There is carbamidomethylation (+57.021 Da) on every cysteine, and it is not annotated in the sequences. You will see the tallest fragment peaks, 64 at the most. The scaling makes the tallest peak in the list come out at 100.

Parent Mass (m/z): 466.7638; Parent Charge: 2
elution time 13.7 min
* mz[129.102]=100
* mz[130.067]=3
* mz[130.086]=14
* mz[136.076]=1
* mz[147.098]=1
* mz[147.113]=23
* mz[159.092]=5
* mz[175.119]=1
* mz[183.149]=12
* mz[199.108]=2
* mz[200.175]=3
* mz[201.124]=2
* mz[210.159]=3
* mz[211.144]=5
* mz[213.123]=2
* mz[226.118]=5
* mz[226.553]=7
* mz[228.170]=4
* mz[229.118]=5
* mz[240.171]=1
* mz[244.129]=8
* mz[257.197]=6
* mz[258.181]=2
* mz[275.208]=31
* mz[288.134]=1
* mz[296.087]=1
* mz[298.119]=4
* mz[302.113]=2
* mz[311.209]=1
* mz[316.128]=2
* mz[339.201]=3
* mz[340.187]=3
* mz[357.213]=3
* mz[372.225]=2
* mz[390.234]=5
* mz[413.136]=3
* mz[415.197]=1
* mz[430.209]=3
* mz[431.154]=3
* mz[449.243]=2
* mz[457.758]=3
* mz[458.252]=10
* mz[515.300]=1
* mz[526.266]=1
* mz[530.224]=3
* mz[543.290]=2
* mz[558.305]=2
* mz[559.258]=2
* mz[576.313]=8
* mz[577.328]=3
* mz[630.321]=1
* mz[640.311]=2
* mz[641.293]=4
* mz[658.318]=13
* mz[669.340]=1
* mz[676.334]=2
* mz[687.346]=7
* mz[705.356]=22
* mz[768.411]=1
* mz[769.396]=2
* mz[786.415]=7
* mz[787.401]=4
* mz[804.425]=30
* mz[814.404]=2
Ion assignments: 147.113 -> y1 +K, 275.208 -> y2 +K, 390.234 -> y3 +D, 576.313 -> y4 +W, 705.356 -> y5 +E, 804.425 -> y6 +V, 228.170 -> b2 +KV, 357.213 -> b3 +E, 543.290 -> b4 +W, 658.318 -> b5 +D, 786.415 -> b6 +K, 129.102 -> y1-H2O, 130.086 -> y1-NH3, 257.197 -> y2-H2O, 258.181 -> y2-NH3, 372.225 -> y3-H2O, 558.305 -> y4-H2O, 687.346 -> y5-H2O, 787.401 -> y6-NH3, 210.159 -> b2-H2O, 211.144 -> b2-NH3, 339.201 -> b3-H2O, 340.187 -> b3-NH3, 526.266 -> b4-NH3, 640.311 -> b5-H2O, 641.293 -> b5-NH3, 768.411 -> b6-H2O, 200.175 -> a2, 515.300 -> a4, 630.321 -> a5, 457.758 -> parent-H2O²⁺, 458.252 -> parent-NH3²⁺, 201.124 -> int(VE-CO), 229.118 -> int(VE), 244.129 -> int(DK), 288.134 -> int(EW-CO), 298.119 -> int(EW-H2O), 302.113 -> int(WD), 316.128 -> int(EW), 415.197 -> int(VEW), 430.209 -> int(WDK), 431.154 -> int(EWD), 530.224 -> int(VEWD), 159.092 -> imm W
Peptide call: KVEWDKK 99%
Mods: none
Calculated mass: 931.5127 Da
Precursor mass error: +0.4 ppm
Bonds covered: 6 of 6
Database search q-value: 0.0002
Protein: ABC transporter permease (CBS1_04830, A0ABX5QRX3)
Location: 563-569
Observed mass: 931.513 Da
Residues whose order the peaks leave open: none

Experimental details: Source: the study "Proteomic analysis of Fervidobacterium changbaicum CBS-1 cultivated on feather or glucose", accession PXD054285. The sample derives from Fervidobacterium changbaicum. Recorded for this sample: strain: CBS-1; genome: CP026721. The proteins were cleaved with trypsin. Spectra from Orbitrap Exploris 480.